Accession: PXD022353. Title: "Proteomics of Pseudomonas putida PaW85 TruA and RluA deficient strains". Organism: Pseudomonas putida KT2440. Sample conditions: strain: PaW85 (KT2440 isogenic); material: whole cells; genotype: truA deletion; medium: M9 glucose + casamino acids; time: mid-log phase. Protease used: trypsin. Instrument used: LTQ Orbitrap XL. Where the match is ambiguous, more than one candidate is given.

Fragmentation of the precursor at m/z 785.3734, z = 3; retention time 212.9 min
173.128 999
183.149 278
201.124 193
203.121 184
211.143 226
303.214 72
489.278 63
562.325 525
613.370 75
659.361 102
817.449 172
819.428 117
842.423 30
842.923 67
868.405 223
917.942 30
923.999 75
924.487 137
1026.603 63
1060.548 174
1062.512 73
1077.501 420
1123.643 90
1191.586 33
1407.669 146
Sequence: TVGDFVNDVSEMGWSAAVADRK 90%
Molecular formula: C101H156N28O35S; Calculated mass: 2353.1009 Da; Error: -1.1 ppm; Backbone bonds with an ion: 9 of 21; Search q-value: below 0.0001; Protein match: Copper resistance protein A (copA-II, Q88C03); Protein positions: 205-226; Observed mass: 2353.098 Da
Fragment matches:
303.21 → y2
489.28 → y4
817.45 → y8
1060.55 → y10
1191.59 → y11
1407.67 → y13
868.41 → y16++
917.94 → y17++
1077.50 → y20++
201.12 → b2
173.13 → a2